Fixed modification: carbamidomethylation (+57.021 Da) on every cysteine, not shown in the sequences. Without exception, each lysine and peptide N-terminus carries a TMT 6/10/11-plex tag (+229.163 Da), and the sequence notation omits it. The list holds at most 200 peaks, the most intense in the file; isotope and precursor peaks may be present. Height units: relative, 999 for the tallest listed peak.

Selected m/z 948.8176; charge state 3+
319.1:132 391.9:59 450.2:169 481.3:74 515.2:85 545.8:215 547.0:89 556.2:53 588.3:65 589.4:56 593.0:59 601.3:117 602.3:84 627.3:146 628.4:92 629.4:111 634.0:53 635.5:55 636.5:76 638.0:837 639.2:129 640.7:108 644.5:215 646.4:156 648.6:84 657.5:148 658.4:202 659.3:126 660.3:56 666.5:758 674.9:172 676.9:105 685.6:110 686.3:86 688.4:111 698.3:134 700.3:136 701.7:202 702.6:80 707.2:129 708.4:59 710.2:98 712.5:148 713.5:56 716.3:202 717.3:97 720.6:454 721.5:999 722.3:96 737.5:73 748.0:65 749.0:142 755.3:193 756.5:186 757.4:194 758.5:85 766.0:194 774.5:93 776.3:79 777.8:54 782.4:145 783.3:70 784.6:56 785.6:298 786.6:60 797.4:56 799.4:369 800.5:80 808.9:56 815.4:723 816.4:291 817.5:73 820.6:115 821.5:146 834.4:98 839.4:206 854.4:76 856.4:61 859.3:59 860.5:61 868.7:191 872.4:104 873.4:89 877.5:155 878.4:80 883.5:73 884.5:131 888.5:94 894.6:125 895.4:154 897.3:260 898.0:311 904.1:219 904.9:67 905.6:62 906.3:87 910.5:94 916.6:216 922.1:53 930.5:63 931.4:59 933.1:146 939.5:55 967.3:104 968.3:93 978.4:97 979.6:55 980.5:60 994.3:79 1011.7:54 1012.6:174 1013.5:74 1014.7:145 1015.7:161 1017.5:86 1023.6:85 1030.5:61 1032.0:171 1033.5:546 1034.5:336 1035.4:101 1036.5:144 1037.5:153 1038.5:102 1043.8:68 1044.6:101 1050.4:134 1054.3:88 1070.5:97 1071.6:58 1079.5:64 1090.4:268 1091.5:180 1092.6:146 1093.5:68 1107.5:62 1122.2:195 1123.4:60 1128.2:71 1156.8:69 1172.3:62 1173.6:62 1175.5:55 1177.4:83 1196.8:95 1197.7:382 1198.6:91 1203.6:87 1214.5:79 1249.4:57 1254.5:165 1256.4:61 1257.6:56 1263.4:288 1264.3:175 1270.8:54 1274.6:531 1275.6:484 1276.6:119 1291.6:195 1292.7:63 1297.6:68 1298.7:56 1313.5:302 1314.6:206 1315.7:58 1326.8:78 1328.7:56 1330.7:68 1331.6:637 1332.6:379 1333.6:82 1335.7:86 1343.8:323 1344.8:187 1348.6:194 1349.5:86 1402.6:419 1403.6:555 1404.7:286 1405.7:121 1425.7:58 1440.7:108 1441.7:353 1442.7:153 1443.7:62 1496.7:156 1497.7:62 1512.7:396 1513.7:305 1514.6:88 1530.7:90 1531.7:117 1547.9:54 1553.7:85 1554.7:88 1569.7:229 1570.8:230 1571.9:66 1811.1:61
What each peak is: 319.1 is y3, 515.2 is y5, 782.4 is y8, 839.4 is y9, 1050.4 is y11, 1107.5 is y12, 1291.6 is y14, 1348.6 is y15, 674.9 is y15(2+), 1547.9 is y18, 774.5 is y18(2+), 700.3 is b5, 799.4 is b6, 856.4 is b7, 1297.6 is b12, 1425.7 is b14, 1496.7 is b15, 749.0 is b15(2+), 1553.7 is b16, 898.0 is b19(2+), 1032.0 is b22(2+), 1335.7 is b29(2+), 821.5 is y9-H2O, 1036.5 is b9-H2O, 1037.5 is b9-NH3, 783.3 is y8 M+1, 800.5 is b6 M+1, 1038.5 is b9-NH3 M+1, 1292.7 is y14 M+1, 1298.7 is b12 M+1, 1349.5 is y15 M+1, 1497.7 is b15 M+1, 1554.7 is b16 M+1
Leading candidate: GENGIVGPTGSVGAAGPSGPNGPP(ox)GPVGSR [very low] / GENGIVGP(ox)TGSVGAAGPSGPNGPPGPVGSR [very low]
The peaks do not settle the modification site.
Measured neutral mass: 2843.431 Da

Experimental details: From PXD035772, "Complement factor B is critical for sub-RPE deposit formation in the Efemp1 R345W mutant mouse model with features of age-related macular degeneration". Sample species: Mus musculus. Digestion: trypsin. Spectra from Orbitrap Fusion Lumos, fragmentation method CID. Expect fragment mass errors of up to 0.5 m/z.